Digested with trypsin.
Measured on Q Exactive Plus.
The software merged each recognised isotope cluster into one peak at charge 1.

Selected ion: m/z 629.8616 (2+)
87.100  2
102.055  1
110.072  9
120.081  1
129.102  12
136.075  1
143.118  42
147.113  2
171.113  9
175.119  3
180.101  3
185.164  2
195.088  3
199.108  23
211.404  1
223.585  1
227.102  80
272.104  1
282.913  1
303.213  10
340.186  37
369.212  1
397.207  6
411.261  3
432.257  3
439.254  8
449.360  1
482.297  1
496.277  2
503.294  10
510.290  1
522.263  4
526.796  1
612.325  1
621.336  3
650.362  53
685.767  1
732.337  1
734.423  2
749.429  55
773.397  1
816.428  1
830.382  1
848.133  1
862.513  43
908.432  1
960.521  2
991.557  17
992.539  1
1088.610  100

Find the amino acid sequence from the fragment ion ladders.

Precursor (2+) at m/z 629.8616: neutral mass 1257.709 Da.

y series read C-terminus first; origin at water plus a proton (19.018):
y1 147.113: +128.095 = K
y2 303.213: +156.100 = R
y3 432.257: +129.044 = E
y4 503.294: +71.037 = A
y5 650.362: +147.068 = F
y6 749.429: +99.067 = V
y7 862.513: +113.084 = L/I
y8 991.557: +129.044 = E
y9 1088.610: +97.053 = P
Last y ion to whole peptide (MH+): 170.11 = a gap consistent with A + V, or G + L/I

b fragments, read from the N-terminus, starting with one proton (1.007):
b2 171.113: +170.106 = a gap consistent with A + V, or G + L/I
b4 397.207: +226.094 = a gap consistent with E + P
b5 510.290: +113.083 = L/I

These steps get as far as [gap 170.106]PELVFAERK, leaving the gaps open. Read L as L or I.

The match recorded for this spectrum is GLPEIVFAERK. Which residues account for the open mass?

170.106 Da is GL, whose residues add up to 170.106.
Whole peptide: calculated 1257.708 Da, measured 1257.709.

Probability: 0.99
Ion assignments: imm E (102.06) | imm F (120.08) | y1-H2O (129.10) | a2 (143.12) | y1 (147.11) | b2 (171.11) | int PE-CO (199.11) | int PE (227.10) | y2 (303.21) | int LPE (340.19) | a4 (369.21) | b4 (397.21) | y3 (432.26) | int PEIV (439.25) | a5 (482.30) | y8^2+ (496.28) | y4 (503.29) | b5 (510.29) | y5 (650.36) | y6 (749.43) | y7 (862.51) | y8 (991.56) | y9 (1088.61)